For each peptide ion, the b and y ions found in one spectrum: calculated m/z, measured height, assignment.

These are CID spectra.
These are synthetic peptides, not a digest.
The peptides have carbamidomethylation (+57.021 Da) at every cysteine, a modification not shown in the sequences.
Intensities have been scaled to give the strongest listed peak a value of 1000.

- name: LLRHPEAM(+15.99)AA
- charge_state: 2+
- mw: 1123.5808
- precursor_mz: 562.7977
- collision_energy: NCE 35
m/z       I         annotation
308.127   60        y3
379.165   30        y4
383.277   80        b3
409.238   50        b7++
449.714   30        y8++
482.755   610       b8++
506.256   40        y9++
518.274   1000      b9++
520.335   260       b4
605.260   220       y6
617.388   20        b5
742.319   50        y7
746.431   130       b6
817.468   100       b7
898.420   20        y8
964.503   20        b8

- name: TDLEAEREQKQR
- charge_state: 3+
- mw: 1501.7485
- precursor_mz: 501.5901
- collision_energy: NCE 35
m/z       I         annotation
175.119   31        y1
217.082   115       b2
280.169   21        y4++
303.178   21        y2
330.166   42        b3
422.741   177       y6++
431.272   240       y3
459.209   42        b4
472.720   21        b8++
487.262   146       y7++
522.781   479       y8++
530.246   10        b5
559.331   21        y4
587.302   552       y9++
643.844   1000      y10++
659.288   21        b6
664.826   10        b11++
688.374   21        y5
701.358   323       y11++
944.432   21        b8

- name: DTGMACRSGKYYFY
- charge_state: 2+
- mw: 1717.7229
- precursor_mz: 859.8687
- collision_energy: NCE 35
m/z       I         annotation
274.103   40        b3
329.150   180       y2
405.144   30        b4
476.181   60        b5
492.213   40        y3
532.734   30        b10++
542.267   20        y8++
614.266   300       b11++
622.282   30        y9++
636.212   50        b6
655.276   70        y4
657.800   50        y10++
695.798   500       b12++
723.321   70        y11++
751.831   190       y12++
769.332   580       b13++
783.371   70        y5
792.313   240       b7
802.355   1000      y13++
840.393   70        y6
879.345   130       b8
927.425   50        y7
936.366   220       b9
1064.461  560       b10
1083.526  70        y8
1227.525  340       b11
1243.556  110       y9
1314.594  110       y10
1390.588  100       b12
1502.656  20        y12

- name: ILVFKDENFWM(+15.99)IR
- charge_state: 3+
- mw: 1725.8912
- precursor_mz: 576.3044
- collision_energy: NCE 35
m/z       I         annotation
227.175   80        b2
326.244   20        b3
435.238   20        y3
441.718   20        y6++
480.263   10        b8++
553.798   50        b9++
621.318   60        y4
627.800   20        y9++
701.335   170       y10++
750.869   1000      y11++
807.411   80        y12++